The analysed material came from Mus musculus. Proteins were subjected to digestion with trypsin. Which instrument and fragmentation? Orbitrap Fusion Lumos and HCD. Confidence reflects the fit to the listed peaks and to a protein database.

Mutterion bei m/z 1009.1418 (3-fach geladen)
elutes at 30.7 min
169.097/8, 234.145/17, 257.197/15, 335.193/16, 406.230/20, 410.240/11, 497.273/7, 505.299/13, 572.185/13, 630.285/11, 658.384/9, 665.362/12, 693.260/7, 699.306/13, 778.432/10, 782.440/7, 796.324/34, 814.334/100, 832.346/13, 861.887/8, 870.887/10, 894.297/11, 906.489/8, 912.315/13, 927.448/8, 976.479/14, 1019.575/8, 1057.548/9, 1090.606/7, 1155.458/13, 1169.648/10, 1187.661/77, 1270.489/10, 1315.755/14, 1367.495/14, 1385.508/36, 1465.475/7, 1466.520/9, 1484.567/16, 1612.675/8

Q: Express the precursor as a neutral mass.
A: 3024.404 Da, calculated as (m/z − 1.00728) × 3.

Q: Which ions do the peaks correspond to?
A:
  234.15 y2 +SK
  335.19 y3 +T
  406.23 y4 +A
  505.30 y5 +V
  778.43 y8 +SSV
  906.49 y9 +Q
  1019.58 y10 +L
  1090.61 y11 +A
  1187.66 y12 +P
  1315.76 y13 +K
  658.38 y13^2
  1057.55 y20^2
  630.29 b5
  912.32 b7 +S[Phospho]D
  1169.65 y12-H2O
  699.31 b6-H3PO4
  814.33 b7-H3PO4
  894.30 b7-H2O
  1155.46 b10-H3PO4
  1270.49 b11-H3PO4
  1385.51 b12-H3PO4
  1465.48 b12-H2O
  693.26 b12-H3PO4^2
  1484.57 b13-H3PO4
  1612.68 b14-H3PO4
  870.89 b15-H3PO4^2
  976.48 precursor-H3PO4^3
  169.10 int(PA)
  257.20 int(KK)
  410.24 int(PALQ)
  497.27 int(PALQS)
  572.19 int(PEDDD)

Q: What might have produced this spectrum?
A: ESRQES[Phospho]DPEDDDVKKPALQSSVVATSK - 0.90; ES[Phospho]RQESDPEDDDVKKPALQSSVVATSK - 0.10

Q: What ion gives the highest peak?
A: Peak at m/z 814.334, assigned b7-H3PO4: the first 7 residues (ESRQESD), charge 1+ after loss of phosphoric acid.

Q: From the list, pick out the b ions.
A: b5 and b7.